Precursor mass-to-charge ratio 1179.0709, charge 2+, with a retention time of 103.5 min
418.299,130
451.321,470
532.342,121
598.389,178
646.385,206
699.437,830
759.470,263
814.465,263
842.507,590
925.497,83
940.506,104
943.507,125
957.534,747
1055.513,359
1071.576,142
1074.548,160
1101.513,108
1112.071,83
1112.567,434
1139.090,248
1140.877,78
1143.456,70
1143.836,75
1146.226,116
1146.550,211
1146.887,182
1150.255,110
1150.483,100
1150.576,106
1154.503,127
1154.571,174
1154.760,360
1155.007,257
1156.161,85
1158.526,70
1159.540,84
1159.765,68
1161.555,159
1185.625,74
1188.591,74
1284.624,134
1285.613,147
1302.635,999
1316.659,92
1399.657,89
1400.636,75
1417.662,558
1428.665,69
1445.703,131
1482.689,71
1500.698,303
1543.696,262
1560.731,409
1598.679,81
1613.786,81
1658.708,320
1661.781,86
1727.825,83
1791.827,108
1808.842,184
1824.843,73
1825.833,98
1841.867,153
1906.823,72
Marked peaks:
451.32: y1
598.39: y2
699.44: y3
814.47: y4
943.51: y5
1074.55: y6
1188.59: y7
1302.64: y8
1417.66: y9
1598.68: y10
418.30: b1
532.34: b2
646.39: b3
759.47: b4
1055.51: b6
1658.71: b11
1906.82: b13
925.50: y5-H2O
1284.62: y8-H2O
1285.61: y8-NH3
1399.66: y9-H2O
1400.64: y9-NH3
1500.70: y10-H3PO4
1613.79: y11-H3PO4
1727.83: y12-H3PO4
1841.87: y13-H3PO4
842.51: b5-H3PO4
957.53: b6-H3PO4
1071.58: b7-H3PO4
1185.63: b8-H3PO4
1316.66: b9-H3PO4
1445.70: b10-H3PO4
1560.73: b11-H3PO4
1661.78: b12-H3PO4
1808.84: b13-H3PO4
Rank 1: [TMTpro]-LNNIT[Phospho]DNNMEDTFK[TMTpro]
ID confidence: very high
Other possibilities: none close
Mods: a TMTpro tag on the N-terminus, phosphorylation on T5 and a TMTpro tag on K14 | Formula: C85[13C]14H160N21[15N]4O36PS | Monoisotopic mass: 2356.1267 Da | Explained intensity: 68% | Neutral mass: 2356.127 Da

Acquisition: Sampled organism(s): Plasmodium falciparum 3D7. The sample: strain: 3D7; material: schizonts; treatment: compound 2 for 2 h then washout for 15 min; extract: phosphopeptides (SMOAC TiO2 and Fe-NTA), high pH reversed-phase fraction; tmt mix: PKG-GFP control, pkg T695A and pkg T695E lines (rapamycin treated), 3 biological x 2 technical replicates; fraction: 4. The proteins underwent trypsin digestion. Fragmentation by CID; spectra measured on Orbitrap Eclipse.